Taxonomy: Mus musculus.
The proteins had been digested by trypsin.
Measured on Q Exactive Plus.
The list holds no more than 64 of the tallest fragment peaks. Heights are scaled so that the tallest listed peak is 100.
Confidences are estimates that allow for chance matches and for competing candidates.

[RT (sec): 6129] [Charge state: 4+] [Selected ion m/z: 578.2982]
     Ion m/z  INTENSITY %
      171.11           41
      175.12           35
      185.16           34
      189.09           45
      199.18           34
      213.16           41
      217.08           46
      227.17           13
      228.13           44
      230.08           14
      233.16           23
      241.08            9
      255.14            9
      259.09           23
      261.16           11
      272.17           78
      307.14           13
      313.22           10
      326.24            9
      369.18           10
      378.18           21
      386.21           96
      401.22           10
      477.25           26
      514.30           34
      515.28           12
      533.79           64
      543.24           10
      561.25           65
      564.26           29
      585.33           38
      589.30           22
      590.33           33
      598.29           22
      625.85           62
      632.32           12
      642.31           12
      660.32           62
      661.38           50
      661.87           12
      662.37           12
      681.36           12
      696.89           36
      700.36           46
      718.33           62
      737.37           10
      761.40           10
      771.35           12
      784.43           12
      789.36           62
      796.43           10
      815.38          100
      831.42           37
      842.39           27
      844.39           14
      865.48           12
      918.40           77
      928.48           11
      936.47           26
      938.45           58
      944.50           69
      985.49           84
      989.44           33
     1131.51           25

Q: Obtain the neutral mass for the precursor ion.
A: (m/z − 1.00728) × 4 = 2309.164 Da.

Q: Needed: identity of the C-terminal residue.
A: R (arginine).

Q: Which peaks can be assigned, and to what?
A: 175.12 is y1, 189.09 is SE-CO internal, 199.18 is II-CO internal, 217.08 is SE internal, 227.17 is II internal, 241.08 is EE-H2O internal, 255.14 is y2-NH3, 259.09 is EE internal, 272.17 is y2, 386.21 is y3, 477.25 is y8(2+), 533.79 is y9(2+), 543.24 is b5-H2O, 561.25 is b5, 590.33 is y10(2+), 598.29 is y5, 625.85 is y11(2+), 632.32 is a6, 660.32 is b6, 696.89 is y13(2+), 737.37 is y6-NH3, 761.40 is y14(2+), 771.35 is b7-H2O, 789.36 is b7, 918.40 is b8, 989.44 is b9, 1131.51 is b11

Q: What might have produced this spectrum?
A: KSESEVEEAAAIIAQRPDNPR (firm)

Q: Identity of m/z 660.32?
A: What appears at m/z 660.32 is b6, namely the first 6 residues (KSESEV), charge 1+.